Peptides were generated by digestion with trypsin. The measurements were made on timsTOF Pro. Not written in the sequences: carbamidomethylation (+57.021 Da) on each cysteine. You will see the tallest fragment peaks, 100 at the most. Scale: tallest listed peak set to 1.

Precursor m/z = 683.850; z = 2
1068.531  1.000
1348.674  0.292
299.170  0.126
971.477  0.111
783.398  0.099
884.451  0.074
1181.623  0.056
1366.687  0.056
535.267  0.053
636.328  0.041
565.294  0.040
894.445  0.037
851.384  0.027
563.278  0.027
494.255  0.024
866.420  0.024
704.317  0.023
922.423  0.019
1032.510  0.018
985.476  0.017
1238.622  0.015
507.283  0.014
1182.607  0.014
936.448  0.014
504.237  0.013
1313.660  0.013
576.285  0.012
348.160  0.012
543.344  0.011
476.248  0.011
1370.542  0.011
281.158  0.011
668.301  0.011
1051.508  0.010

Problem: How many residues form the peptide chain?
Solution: Residues: 13.

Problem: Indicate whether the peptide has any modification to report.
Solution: No modification to report.

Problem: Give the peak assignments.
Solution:
494.255  y4
565.294  y5 +A
636.328  y6 +A
783.398  y7 +F
884.451  y8 +T
971.477  y9 +S
1068.531  y10 +P
1181.623  y11 +I
1238.622  y12 +G
299.170  b3 +QGI
476.248  y4-H2O
866.420  y8-H2O
1051.508  y10-NH3
281.158  b3-H2O
985.476  b10-NH3
1366.687  precursor

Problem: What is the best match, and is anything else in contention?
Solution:
1) QGIPSTFAAEFAK, probability 99%

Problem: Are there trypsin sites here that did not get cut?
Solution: The peptide contains none.

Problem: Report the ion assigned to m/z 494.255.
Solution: m/z 494.255 corresponds to y4, i.e. the last 4 residues (EFAK), charge 1+.

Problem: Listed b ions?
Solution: b3.

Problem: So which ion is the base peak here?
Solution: The identity of the m/z 1068.531 peak is y10: the last 10 residues (PSTFAAEFAK), charge 1+.